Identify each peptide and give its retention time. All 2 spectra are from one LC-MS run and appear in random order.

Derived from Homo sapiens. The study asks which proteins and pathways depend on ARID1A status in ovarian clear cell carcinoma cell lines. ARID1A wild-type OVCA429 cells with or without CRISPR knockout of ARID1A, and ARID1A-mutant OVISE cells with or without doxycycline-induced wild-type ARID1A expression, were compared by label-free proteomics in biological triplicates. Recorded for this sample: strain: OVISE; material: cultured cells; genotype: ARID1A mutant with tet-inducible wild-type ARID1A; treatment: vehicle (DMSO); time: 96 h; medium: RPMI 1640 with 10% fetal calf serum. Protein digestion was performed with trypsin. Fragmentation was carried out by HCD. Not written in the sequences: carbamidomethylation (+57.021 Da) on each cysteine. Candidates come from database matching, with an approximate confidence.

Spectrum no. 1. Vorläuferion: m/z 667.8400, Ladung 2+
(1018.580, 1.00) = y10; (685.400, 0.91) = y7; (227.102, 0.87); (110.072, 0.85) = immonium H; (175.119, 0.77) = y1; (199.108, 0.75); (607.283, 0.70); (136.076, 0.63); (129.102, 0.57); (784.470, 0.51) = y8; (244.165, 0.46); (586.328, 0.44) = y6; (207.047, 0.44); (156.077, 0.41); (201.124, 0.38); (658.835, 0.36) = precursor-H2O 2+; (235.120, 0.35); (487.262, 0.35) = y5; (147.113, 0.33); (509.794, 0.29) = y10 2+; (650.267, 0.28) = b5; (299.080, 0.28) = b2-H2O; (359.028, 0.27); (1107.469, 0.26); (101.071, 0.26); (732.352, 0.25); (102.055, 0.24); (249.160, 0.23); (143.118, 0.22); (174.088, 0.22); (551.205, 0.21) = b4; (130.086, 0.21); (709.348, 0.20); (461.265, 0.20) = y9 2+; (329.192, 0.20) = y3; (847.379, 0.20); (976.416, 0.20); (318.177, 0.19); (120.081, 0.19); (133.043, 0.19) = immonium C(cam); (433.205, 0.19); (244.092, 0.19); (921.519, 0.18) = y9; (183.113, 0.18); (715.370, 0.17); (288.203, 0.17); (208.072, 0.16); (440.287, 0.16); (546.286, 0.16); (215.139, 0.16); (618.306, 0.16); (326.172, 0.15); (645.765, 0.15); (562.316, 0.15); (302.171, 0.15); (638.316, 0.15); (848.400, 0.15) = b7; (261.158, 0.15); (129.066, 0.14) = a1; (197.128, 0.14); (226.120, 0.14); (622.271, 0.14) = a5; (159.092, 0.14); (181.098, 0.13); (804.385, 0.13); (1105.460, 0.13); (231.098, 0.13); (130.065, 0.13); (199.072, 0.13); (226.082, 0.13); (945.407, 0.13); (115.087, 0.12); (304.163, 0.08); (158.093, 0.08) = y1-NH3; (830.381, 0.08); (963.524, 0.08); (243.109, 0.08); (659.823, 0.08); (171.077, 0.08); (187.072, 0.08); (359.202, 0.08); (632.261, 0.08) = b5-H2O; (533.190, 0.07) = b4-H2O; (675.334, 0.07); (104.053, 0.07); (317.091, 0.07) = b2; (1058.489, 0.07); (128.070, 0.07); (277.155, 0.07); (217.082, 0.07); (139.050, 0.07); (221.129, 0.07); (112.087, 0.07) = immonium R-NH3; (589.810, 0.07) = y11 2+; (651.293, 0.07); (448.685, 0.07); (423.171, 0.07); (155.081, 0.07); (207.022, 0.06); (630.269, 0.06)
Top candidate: [Acetyl]-NCPHVVVGTPGR, almost certain
Elution time: 59.8 minutes

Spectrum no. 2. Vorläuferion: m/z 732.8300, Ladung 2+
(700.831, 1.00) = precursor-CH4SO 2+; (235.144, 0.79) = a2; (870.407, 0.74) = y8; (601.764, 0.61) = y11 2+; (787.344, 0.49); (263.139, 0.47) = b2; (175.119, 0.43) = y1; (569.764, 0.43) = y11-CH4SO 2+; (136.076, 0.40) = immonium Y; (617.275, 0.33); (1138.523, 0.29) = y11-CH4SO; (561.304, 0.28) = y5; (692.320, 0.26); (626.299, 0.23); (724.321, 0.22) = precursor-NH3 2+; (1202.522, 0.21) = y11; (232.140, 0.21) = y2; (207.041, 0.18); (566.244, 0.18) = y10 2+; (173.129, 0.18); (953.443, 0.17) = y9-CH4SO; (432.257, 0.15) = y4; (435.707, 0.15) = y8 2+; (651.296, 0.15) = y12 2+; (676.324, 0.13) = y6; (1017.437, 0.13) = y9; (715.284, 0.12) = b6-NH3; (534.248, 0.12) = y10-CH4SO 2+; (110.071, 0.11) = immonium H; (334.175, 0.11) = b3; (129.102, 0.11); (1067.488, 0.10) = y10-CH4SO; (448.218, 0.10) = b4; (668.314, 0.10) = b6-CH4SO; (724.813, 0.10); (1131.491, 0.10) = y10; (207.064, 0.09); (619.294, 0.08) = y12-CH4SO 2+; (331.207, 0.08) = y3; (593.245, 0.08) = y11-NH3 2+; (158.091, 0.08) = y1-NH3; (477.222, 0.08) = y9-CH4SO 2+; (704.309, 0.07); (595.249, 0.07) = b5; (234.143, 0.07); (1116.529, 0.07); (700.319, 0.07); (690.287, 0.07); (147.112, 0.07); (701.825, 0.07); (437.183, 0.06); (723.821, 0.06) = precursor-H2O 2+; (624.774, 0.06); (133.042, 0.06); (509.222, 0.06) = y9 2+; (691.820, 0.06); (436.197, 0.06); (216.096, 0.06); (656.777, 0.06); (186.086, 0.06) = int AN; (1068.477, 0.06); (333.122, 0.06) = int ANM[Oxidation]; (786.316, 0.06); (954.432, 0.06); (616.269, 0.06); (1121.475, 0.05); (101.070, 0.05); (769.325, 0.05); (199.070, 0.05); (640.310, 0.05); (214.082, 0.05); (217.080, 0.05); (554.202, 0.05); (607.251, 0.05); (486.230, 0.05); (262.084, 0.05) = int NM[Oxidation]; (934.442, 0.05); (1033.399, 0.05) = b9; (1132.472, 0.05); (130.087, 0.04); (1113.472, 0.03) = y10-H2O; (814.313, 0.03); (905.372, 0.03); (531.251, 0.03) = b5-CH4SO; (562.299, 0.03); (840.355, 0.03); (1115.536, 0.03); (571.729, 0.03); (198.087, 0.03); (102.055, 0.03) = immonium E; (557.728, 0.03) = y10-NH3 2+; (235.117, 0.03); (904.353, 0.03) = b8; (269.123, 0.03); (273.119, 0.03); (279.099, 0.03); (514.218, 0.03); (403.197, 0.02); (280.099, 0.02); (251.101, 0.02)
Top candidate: YVANM[Oxidation]HGDETVGR, almost certain
Elution time: 34.6 minutes